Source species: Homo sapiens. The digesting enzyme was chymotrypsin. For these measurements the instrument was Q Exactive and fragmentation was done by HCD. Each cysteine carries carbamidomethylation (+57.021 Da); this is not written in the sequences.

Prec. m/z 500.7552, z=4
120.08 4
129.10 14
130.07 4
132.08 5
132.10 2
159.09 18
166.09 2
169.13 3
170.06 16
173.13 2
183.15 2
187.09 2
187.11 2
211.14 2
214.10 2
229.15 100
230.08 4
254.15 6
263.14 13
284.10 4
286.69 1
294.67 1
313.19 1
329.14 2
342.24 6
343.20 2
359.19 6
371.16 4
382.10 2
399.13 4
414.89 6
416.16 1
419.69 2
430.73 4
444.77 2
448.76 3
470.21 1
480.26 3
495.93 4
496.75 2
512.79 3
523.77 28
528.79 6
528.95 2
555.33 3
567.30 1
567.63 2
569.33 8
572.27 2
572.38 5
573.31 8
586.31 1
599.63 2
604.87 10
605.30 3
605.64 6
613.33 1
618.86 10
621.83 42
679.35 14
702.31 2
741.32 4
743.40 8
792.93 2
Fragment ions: {"y4²⁺": 294.67, "y5²⁺": 359.19, "y7²⁺": 480.26, "y8²⁺": 523.77, "y9²⁺": 573.31, "y10²⁺": 621.83, "y10³⁺": 414.89, "y11²⁺": 679.35, "y12²⁺": 743.40, "y12³⁺": 495.93, "y13²⁺": 792.93, "y13³⁺": 528.95, "y14³⁺": 567.30, "b3": 416.16, "y1-H2O": 187.09, "y10-NH3²⁺": 613.33, "b2-NH3": 284.10, "b3-NH3": 399.13, "b6-NH3": 741.32, "b6-NH3²⁺": 371.16, "b7-NH3²⁺": 419.69, "internal NDV": 329.14, "internal DVK": 343.20, "imm W": 159.09, "y14³⁺ M+1": 567.63}
Best candidate: WNDVKDPVSIEERARW
ID confidence: near certain
Error: +0.3 ppm; Bond coverage: 10 of 15; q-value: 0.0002; Species: Homo sapiens; Neutral mass: 1998.992 Da